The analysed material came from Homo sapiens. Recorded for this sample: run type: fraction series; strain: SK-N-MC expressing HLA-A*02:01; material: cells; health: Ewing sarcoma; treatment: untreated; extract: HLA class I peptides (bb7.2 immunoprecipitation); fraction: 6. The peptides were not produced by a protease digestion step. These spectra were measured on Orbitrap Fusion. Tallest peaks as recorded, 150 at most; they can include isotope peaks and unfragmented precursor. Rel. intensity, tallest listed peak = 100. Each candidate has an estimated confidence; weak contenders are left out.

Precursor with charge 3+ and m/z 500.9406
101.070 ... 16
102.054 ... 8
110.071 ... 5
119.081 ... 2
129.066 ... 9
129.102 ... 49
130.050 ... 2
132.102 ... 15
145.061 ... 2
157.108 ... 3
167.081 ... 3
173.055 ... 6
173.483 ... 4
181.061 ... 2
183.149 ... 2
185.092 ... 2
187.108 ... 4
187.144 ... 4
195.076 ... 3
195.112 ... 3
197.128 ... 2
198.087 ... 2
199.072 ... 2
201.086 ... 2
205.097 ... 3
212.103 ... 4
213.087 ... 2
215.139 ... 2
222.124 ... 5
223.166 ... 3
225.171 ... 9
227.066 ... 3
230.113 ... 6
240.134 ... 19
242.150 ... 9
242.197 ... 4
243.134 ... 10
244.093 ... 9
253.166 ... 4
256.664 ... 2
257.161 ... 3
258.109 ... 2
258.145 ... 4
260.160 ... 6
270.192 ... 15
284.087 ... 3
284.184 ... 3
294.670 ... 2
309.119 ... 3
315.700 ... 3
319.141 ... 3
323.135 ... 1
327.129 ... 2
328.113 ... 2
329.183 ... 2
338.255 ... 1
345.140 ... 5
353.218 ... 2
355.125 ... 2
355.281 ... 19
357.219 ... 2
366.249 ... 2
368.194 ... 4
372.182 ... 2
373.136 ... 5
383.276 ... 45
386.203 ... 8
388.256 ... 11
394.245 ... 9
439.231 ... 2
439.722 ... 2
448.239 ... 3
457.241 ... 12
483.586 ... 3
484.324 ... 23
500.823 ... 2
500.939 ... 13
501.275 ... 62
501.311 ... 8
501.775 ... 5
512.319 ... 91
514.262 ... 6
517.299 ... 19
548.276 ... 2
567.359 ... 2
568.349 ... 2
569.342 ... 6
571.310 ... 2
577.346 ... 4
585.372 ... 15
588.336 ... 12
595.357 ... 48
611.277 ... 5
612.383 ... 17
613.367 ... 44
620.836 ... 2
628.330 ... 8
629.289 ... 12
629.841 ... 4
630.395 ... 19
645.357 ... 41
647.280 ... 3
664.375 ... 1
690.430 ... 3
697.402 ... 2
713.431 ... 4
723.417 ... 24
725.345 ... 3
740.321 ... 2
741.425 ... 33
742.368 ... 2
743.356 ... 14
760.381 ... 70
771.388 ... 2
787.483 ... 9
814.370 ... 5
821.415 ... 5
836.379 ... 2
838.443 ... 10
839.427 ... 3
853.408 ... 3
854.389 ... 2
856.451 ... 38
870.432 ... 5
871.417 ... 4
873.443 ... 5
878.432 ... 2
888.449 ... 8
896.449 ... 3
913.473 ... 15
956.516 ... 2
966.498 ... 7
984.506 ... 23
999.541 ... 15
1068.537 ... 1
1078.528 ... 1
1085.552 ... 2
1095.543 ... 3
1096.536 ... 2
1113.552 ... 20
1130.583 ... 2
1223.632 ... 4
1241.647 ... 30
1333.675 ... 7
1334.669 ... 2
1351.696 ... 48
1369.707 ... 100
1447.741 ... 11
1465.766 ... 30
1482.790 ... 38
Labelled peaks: 132.102 -> y1 +L, 260.160 -> y2 +Q, 388.256 -> y3 +K, 517.299 -> y4 +E, 588.336 -> y5 +A, 294.670 -> y5++, 645.357 -> y6 +G, 760.381 -> y7 +D, 888.449 -> y8 +Q, 270.192 -> b2 +RL, 383.276 -> b3 +L, 512.319 -> b4 +E, 256.664 -> b4++, 613.367 -> b5 +T, 741.425 -> b6 +Q, 856.451 -> b7 +D, 913.473 -> b8 +G, 457.241 -> b8++, 984.506 -> b9 +A, 1113.552 -> b10 +E, 1241.647 -> b11 +K, 1369.707 -> b12 +Q, 242.150 -> y2-H2O, 243.134 -> y2-NH3, 571.310 -> y5-NH3, 628.330 -> y6-NH3, 742.368 -> y7-H2O, 743.356 -> y7-NH3, 372.182 -> y7-NH3++, 870.432 -> y8-H2O, 871.417 -> y8-NH3, 253.166 -> b2-NH3, 366.249 -> b3-NH3, 595.357 -> b5-H2O, 723.417 -> b6-H2O, 838.443 -> b7-H2O, 839.427 -> b7-NH3, 896.449 -> b8-NH3, 448.239 -> b8-H2O++, 966.498 -> b9-H2O, 1095.543 -> b10-H2O, 548.276 -> b10-H2O++, 1223.632 -> b11-H2O, 1351.696 -> b12-H2O, 242.197 -> a2, 355.281 -> a3, 484.324 -> a4, 585.372 -> a5, 713.431 -> a6, 956.516 -> a9, 1085.552 -> a10, 500.939 -> p+++, 129.066 -> internal GA, 145.061 -> internal DG-CO, 173.055 -> internal DG, 201.086 -> internal AE, 212.103 -> internal TQ-H2O, 230.113 -> internal TQ, 240.134 -> internal EK-H2O, 244.093 -> internal QD, 257.161 -> internal KQ, 258.109 -> internal GAE, 258.145 -> internal EK, 327.129 -> internal TQD-H2O, 329.183 -> internal AEK, 345.140 -> internal TQD, 368.194 -> internal EKQ-H2O, 373.136 -> internal DGAE, 386.203 -> internal EKQ, 101.070 -> Imm-Q, 102.054 -> Imm-E
Plausible peptides:
#1 RLLETQDGAEKQL - 0.99
Molecular formula: C63H109N19O23
Calculated mass: 1499.7944 Da
Mass error: +3.7 ppm
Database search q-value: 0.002
Protein match: Kinetochore protein Spc24 (SPC24, Q8NBT2)
Protein's organism: Homo sapiens
Stretches of unproven order: R1-L2